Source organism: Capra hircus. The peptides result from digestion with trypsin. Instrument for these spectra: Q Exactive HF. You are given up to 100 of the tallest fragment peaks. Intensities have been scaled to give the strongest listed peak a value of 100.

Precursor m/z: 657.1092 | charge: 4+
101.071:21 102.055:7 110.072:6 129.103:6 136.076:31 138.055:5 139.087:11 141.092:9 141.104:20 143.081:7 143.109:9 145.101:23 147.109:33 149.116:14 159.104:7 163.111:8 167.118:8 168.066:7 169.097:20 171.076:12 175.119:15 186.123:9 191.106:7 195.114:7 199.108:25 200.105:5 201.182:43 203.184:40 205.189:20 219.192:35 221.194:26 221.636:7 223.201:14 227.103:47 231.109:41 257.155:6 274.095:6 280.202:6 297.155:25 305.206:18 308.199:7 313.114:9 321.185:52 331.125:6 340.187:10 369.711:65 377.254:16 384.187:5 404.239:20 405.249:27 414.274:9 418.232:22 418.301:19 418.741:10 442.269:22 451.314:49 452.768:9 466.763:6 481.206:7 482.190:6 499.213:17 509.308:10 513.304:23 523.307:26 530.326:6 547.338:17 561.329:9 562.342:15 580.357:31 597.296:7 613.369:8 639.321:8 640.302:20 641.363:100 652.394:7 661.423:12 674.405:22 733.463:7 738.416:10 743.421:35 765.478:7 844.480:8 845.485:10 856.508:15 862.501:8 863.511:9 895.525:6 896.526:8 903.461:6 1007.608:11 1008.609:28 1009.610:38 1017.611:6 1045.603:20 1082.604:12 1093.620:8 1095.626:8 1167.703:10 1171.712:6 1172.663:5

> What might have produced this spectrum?
[iTRAQ8plex]-HAQPPPLPAQSDPELYEK[iTRAQ8plex] - 0.99

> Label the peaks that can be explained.
641.363: b3
369.711: b4++
321.185: b3++
451.314: y1
743.421: y3
136.076: imm Y
580.357: y2
405.249: internal-PPPL
523.307: b7++
297.155: internal-AQP
513.304: b2
442.269: b1
101.071: imm Q
1045.603: b7
499.213: internal-PAQSD
562.342: y2-H2O
856.508: y4
1082.604: y6
340.187: internal-PEL
738.416: b4
414.274: a1
313.114: internal-QSD-H2O
613.369: a3
221.636: b1++
102.055: imm E
110.072: imm H
331.125: internal-QSD
257.155: b2++
1017.611: a7
466.763: b6++
384.187: internal-PAQS

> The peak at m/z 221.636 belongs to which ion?
m/z 221.636 is assigned as b1++, that is, the first residue (H), charge 2+.

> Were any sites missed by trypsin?
None present.